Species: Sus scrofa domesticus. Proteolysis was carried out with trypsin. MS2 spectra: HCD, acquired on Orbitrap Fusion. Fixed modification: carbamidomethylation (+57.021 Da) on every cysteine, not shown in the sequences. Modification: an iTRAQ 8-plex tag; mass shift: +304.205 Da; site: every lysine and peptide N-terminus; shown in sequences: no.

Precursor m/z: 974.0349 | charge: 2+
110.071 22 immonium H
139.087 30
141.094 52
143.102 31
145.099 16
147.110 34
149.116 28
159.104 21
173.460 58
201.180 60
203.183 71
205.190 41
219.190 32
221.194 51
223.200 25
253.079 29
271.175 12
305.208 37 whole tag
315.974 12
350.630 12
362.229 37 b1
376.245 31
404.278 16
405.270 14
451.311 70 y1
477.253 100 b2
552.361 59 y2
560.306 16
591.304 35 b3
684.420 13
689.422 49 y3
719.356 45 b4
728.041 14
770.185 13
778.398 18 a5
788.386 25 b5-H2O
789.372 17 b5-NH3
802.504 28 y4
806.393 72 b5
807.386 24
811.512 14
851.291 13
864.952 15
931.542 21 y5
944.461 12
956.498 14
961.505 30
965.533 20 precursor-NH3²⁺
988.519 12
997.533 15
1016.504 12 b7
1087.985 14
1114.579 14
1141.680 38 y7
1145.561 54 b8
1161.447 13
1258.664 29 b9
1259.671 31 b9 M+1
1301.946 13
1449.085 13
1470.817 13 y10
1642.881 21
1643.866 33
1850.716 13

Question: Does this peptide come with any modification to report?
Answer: No, none.

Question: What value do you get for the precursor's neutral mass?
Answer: Subtract 1.00728 from the m/z and multiply the result by 2: 1946.055 Da.

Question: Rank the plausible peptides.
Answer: GDNQSPIELHTK (firm, 99%)

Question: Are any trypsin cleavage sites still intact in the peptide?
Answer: The peptide contains none.

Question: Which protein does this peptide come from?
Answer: Carbonic anhydrase 3 (CA3, Q5S1S4), residues 25 to 36; the same sequence is also encoded elsewhere (other genes: 10).

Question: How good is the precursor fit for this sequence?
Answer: Error in ppm: -6.7 (calculated m/z 974.0414).

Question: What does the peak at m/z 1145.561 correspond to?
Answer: The peak at m/z 1145.561 belongs to b8, i.e. the first 8 residues (GDNQSPIE), charge 1+.